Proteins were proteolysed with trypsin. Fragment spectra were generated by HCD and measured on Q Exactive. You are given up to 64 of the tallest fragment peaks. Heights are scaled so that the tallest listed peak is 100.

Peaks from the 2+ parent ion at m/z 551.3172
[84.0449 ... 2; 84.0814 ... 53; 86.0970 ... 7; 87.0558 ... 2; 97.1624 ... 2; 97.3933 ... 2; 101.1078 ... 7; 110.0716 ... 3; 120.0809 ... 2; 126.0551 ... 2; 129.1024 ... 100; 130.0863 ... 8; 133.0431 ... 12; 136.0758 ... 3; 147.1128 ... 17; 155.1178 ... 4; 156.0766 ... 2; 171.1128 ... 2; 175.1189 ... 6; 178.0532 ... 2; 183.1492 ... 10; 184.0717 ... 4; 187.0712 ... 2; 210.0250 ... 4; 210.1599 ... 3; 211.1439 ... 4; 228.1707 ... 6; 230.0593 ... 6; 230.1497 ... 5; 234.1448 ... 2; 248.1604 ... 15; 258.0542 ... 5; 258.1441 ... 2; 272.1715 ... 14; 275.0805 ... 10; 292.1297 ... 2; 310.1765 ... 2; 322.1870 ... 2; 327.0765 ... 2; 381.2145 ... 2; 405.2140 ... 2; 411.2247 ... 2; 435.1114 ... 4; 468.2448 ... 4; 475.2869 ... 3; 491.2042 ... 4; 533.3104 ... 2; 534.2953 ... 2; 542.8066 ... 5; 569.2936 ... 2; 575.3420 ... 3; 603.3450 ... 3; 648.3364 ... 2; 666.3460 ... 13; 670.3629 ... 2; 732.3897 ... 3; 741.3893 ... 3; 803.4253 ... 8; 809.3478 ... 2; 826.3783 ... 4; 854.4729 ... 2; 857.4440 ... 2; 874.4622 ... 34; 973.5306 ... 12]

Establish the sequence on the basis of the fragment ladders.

The precursor at m/z 551.3172, charge 2+, has a neutral mass of 1100.620 Da.

y ions: C-terminus first, starting mass water plus a proton (19.018):
y1 147.1128: +128.0950 = K
y2 248.1604: +101.0476 = T
y4 475.2869: +227.1265 = a gap that could be A + R, or L/I + N, or Q + V
y5 603.3450: +128.0581 = Q
y6 732.3897: +129.0447 = E
y7 803.4253: +71.0356 = A
y8 874.4622: +71.0369 = A
y9 973.5306: +99.0684 = V
Last y ion to MH+: 128.10 = K

b series, read from the N-terminus, starting from a proton (1.007):
b2 228.1707: +227.1634 = a gap that could be K + V
b(n) 741.3893: +513.2186 = a gap of unknown composition
b(n) 854.4729: +113.0836 = L/I
The whole peptide (MH+ - H2O) lies 229.14 above the last b ion, matching a gap that could be K + T

Given the precursor mass, the b ion at 741.3893 and the y ion at 475.2869 break bonds that are 114.04 apart: N

The peptide comes out as KVAAEQNLTK, calculated mass 1100.619 Da. The masses do not tell L from I, so that choice is not read from the ladders.

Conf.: 0.99
Labelled peaks:
129.1024 y1-H2O
84.0814 Imm-K-NH3
874.4622 y8
147.1128 y1
248.1604 y2
973.5306 y9
130.0863 y1-NH3
803.4253 y7
101.1078 a1
86.0970 Imm-L/I
228.1707 b2
542.8066 prec-NH3++
230.1497 y2-H2O
211.1439 b2-NH3
210.1599 b2-H2O
732.3897 y6
603.3450 y5
741.3893 b7
475.2869 y4
854.4729 b8
84.0449 Imm-E-H2O
87.0558 Imm-N
857.4440 y8-NH3